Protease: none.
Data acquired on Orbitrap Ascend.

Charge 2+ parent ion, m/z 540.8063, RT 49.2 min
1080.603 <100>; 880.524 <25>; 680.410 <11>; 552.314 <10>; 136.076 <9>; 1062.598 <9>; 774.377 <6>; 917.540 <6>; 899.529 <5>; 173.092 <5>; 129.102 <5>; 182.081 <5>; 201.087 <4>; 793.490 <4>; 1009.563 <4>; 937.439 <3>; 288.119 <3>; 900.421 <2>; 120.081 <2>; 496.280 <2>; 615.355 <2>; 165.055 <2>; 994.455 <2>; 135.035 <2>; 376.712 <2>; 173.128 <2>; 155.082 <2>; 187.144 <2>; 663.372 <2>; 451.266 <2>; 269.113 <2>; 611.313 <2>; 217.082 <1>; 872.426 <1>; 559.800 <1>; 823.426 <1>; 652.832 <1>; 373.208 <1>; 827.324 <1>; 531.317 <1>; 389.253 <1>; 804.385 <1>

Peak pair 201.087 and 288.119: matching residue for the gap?
For a gap of 87.032, the match is serine (S), with residue mass 87.032.

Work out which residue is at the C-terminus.
Tyrosine (Y)

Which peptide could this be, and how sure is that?
AESLKTLRY
Estimated probability: 0.99

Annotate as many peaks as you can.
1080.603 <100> prec; 880.524 <25> y7; 680.410 <11> y5; 552.314 <10> y4; 136.076 <9> imm. Y; 1062.598 <9> ?; 774.377 <6> ?; 917.540 <6> ?; 899.529 <5> b8; 173.092 <5> a2; 129.102 <5> ?; 182.081 <5> y1; 201.087 <4> b2; 793.490 <4> y6; 1009.563 <4> y8; 937.439 <3> ?; 288.119 <3> b3; 900.421 <2> ?; 120.081 <2> ?; 496.280 <2> y8-H2O++; 615.355 <2> ?; 165.055 <2> ?; 994.455 <2> ?; 135.035 <2> ?; 376.712 <2> ?; 173.128 <2> ?; 155.082 <2> ?; 187.144 <2> ?; 663.372 <2> ?; 451.266 <2> y3; 269.113 <2> ?; 611.313 <2> ?; 217.082 <1> ?; 872.426 <1> ?; 559.800 <1> ?; 823.426 <1> ?; 652.832 <1> ?; 373.208 <1> ?; 827.324 <1> ?; 531.317 <1> ?; 389.253 <1> ?; 804.385 <1> ?